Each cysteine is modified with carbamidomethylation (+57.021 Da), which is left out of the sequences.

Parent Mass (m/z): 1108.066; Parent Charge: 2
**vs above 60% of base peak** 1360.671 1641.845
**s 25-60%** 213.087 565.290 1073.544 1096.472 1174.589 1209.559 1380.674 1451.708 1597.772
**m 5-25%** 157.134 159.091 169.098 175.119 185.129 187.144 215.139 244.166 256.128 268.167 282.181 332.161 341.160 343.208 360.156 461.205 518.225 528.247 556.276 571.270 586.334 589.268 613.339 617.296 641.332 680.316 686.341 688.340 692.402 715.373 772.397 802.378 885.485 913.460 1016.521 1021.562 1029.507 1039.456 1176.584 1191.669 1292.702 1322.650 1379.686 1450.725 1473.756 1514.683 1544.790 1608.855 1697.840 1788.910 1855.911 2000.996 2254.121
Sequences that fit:
1. TLPDFPALWTGMLGEATAPAR [99%]
Modifications: none
Calculated mass: 2214.1143 Da
Matched intensity: 51%
Bond coverage: 15 of 20
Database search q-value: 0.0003
Protein match: 3-phosphoshikimate 1-carboxyvinyltransferase (aroA1, A0ABY3Z0P3)
Residues: 433-453
Neutral mass: 2214.117 Da
Residues the ladder does not order: T1-L2, P3-D4, A16-A18, P19-A20
Assigned peaks: 157.134: AL-CO internal, 159.091: imm. W, 169.098: PA internal, 175.119: y1, 185.129: AL internal, 187.144: a2, 213.087: PD internal, 215.139: b2, 282.181: PAL internal, 343.208: y3, 360.156: PDF internal, 528.247: PDFPA internal, 556.276: b5-H2O, 586.334: y6, 641.332: PDFPAL internal, 715.373: y7, 772.397: y8, 885.485: y9, 1016.521: y10, 1073.544: y11, 1174.589: y12, 1360.671: y13, 1473.756: y14, 1544.790: y15, 1641.845: y16, 1788.910: y17, 2000.996: y19

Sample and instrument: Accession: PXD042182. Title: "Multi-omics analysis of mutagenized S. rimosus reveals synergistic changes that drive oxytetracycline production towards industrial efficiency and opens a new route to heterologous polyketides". The sample was prepared from Streptomyces rimosus subsp. rimosus. Sample details: material: cells. The protease here was trypsin. What were the spectra measured on? Q Exactive HF. The peak lists were processed by MaxQuant, which moves fragments of known charge to their 1+ m/z.